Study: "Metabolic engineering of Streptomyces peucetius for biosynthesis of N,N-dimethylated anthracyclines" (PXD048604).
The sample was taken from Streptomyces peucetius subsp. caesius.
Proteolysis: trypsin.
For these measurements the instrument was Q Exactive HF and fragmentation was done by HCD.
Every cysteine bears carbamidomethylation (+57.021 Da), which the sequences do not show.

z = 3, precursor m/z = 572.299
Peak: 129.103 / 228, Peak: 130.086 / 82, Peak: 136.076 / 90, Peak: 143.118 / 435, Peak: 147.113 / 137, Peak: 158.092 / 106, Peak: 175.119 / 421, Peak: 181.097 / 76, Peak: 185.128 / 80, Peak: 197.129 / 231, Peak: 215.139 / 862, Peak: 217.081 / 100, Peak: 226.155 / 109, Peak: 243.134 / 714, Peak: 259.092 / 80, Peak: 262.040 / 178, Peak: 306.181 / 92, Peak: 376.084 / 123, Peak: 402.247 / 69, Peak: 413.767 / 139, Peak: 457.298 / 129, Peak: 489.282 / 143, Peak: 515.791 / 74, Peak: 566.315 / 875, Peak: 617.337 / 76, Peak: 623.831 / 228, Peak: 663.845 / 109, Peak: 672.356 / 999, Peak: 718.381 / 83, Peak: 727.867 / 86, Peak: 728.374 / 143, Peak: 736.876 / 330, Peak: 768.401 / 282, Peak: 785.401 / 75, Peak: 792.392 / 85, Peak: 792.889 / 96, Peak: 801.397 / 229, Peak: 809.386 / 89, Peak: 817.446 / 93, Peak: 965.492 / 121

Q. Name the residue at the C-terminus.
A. The residue is arginine (R).

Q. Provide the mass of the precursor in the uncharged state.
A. It is 1713.875 Da, since (m/z − 1.00728) × 3 gives that value.

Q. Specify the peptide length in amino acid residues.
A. 16 residues in total.

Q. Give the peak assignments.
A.
158.09 → y1-NH3+
175.12 → y1+
215.14 → a2+
217.08 → internal DT
243.13 → b2+
259.09 → internal EE
402.25 → y4+
489.28 → y5+
515.79 → y10++
566.32 → y11++
617.34 → y6+
623.83 → y12++
663.85 → y13-NH3++
672.36 → y13++
718.38 → y7+
727.87 → y14-H2O++
728.37 → y14-H2O++ M+1
736.88 → y14++
792.39 → y15-H2O++
792.89 → y15-NH3++
801.40 → y15++
817.45 → y8+

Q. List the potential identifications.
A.
1. LEEPDTGRVTQSGGLR [0.99]

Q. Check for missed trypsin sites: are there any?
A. Count: 1. Location: after R8.